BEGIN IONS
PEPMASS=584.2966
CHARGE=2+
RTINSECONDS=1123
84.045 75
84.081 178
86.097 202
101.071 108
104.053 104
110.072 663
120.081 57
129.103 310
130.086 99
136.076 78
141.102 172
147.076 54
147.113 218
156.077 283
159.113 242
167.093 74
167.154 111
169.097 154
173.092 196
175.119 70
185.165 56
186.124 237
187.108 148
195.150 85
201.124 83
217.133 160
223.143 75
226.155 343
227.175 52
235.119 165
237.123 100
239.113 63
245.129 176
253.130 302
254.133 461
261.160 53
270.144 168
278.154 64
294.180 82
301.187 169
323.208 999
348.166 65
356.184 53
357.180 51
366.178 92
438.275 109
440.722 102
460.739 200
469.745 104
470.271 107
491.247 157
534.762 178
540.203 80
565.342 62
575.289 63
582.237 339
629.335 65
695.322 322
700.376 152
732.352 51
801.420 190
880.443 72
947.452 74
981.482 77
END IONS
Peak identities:
ion	m/z
y1+ +K	147.11
y2+ +M	278.15
y5+ +GSC(cam)	582.24
y6+ +I	695.32
y6++	348.17
y7+ +K(cam)	880.44
y7++	440.72
y8+ +T	981.48
y8++	491.25
y9++ +S	534.76
b2+ +VS	187.11
y1-H2O+	129.10
y1-NH3+	130.09
b2-H2O+	169.10
b3-H2O+	270.14
a2+	159.11
parent-H2O++	575.29
immonium K-NH3	84.08
immonium L/I	86.10
immonium M	104.05
Peptide call: VSTK(cam)IGSC(cam)MK (90%)
Elemental formula: C47H86N14O16S2 | Backbone bonds with an ion: 7 of 9 | From protein: Multifunctional protein CAD (CAD, P27708) | Protein positions: 751-760 | Organism: Homo sapiens | Residues the ladder does not order: G6-C8

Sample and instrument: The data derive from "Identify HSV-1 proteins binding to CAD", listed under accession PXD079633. The material is from Homo sapiens. The sample: strain: HEK293T; material: cell lysate; genotype: overexpression of Flag-tagged CAD; treatment: HSV-1 infection. Enzymatic digestion was performed using trypsin. Fragment spectra were generated by HCD and measured on Q Exactive.